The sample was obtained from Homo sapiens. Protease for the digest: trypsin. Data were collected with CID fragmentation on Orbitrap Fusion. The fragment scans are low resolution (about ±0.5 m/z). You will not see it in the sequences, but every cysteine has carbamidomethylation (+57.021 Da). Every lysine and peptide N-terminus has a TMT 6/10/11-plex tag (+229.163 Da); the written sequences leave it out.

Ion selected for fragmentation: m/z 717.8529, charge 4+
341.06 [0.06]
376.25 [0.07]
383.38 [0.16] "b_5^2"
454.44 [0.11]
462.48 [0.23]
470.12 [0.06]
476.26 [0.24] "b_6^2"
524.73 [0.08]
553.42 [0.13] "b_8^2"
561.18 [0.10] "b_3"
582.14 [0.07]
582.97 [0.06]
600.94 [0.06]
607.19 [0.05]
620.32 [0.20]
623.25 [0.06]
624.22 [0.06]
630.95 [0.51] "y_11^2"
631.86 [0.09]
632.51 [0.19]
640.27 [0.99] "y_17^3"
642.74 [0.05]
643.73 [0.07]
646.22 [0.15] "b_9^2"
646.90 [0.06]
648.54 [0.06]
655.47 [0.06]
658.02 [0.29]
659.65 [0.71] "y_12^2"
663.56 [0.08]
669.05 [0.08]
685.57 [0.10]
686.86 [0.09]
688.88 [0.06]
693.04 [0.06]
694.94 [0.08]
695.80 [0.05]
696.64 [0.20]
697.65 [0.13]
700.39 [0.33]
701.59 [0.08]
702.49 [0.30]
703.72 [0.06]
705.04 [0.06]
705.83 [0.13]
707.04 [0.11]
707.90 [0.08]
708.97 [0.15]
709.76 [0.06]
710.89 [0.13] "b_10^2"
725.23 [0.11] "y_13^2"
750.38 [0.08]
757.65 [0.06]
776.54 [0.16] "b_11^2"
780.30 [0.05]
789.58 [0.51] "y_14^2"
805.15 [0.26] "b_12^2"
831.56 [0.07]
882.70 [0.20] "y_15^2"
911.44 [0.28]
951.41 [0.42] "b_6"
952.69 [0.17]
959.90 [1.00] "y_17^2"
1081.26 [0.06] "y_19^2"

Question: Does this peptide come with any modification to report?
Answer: No modification to report.

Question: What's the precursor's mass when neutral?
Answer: 2867.382 Da = 4 × (m/z − 1.00728).

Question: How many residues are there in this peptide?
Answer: Peptide length = 23 residues.

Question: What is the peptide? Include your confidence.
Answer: {"HGHFGWPGWEMGPPGNWSPRPPR": "confident"}

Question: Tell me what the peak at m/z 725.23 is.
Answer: The peak at m/z 725.23 comes from y_13^2, that is, the last 13 residues (MGPPGNWSPRPPR), charge 2+.

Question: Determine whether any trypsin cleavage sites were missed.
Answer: There are none.